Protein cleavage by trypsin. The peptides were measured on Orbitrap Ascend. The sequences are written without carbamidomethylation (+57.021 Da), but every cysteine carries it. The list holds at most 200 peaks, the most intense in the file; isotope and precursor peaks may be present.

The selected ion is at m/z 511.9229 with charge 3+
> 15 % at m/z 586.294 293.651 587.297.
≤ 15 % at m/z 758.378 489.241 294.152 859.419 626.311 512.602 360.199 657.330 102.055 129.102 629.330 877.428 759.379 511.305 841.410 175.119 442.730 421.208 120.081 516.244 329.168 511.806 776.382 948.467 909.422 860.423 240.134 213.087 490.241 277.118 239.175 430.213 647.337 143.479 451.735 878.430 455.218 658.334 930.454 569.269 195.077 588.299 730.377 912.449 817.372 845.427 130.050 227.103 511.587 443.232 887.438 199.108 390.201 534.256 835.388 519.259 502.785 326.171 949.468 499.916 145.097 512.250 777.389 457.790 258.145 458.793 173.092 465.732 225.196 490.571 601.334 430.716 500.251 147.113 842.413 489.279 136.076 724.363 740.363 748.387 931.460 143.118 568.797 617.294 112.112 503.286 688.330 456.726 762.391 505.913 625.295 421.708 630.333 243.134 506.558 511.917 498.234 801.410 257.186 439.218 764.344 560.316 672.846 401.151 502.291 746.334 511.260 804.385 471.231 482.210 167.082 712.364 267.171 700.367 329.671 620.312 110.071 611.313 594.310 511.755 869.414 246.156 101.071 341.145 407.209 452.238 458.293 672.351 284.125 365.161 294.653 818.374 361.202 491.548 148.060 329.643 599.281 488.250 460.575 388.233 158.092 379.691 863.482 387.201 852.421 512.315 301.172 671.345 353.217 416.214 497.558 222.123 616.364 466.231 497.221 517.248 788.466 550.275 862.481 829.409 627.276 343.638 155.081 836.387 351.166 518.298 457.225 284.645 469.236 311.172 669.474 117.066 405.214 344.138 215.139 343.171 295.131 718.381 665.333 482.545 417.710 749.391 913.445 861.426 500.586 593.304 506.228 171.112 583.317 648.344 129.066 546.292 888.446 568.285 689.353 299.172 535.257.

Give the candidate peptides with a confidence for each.
EKFEIETAPENAR (high, 99%)

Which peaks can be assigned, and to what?
  102.055 a1
  120.081 immonium F
  145.097 TA-CO internal
  155.081 TA-H2O internal
  158.092 y1-NH3
  173.092 TA internal
  175.119 y1
  199.108 PE-CO internal
  215.139 EI-CO internal
  227.103 PE internal
  240.134 b2-H2O
  243.134 EI internal
  246.156 y2
  258.145 b2
  277.118 FE internal
  284.645 y5-H2O^2+
  293.651 y5^2+
  294.152 y5^2+ isotope
  294.653 y5^2+ 2nd isotope
  329.168 y6^2+
  329.671 y6^2+ isotope
  341.145 PEN internal
  343.171 y3-NH3
  360.199 y3
  361.202 y3 isotope
  379.691 y7^2+
  387.201 b3-H2O
  390.201 FEI internal
  405.214 b3
  430.213 b7-H2O^2+
  430.716 b7-H2O^2+ isotope
  439.218 b7^2+
  465.732 b8-H2O^2+
  466.231 b8-H2O^2+ isotope
  471.231 y4-H2O
  489.241 y4
  490.241 y4 isotope
  516.244 b4-H2O
  517.248 b4-H2O isotope
  518.298 KFEI internal
  534.256 b4
  535.257 b4 isotope
  568.285 y5-H2O
  569.269 y5-NH3
  586.294 y5
  587.297 y5 isotope
  588.299 y5 2nd isotope
  629.330 b5-H2O
  630.333 b5-H2O isotope
  647.337 b5
  648.344 b5 isotope
  657.330 y6
  658.334 y6 isotope
  740.363 y7-H2O
  748.387 a6
  749.391 a6 isotope
  758.378 y7
  759.379 y7 isotope
  776.382 b6
  777.389 b6 isotope
  859.419 b7-H2O
  860.423 b7-H2O isotope
  861.426 b7-H2O 2nd isotope
  869.414 y8-H2O
  877.428 b7
  878.430 b7 isotope
  930.454 b8-H2O
  931.460 b8-H2O isotope
  948.467 b8
  949.468 b8 isotope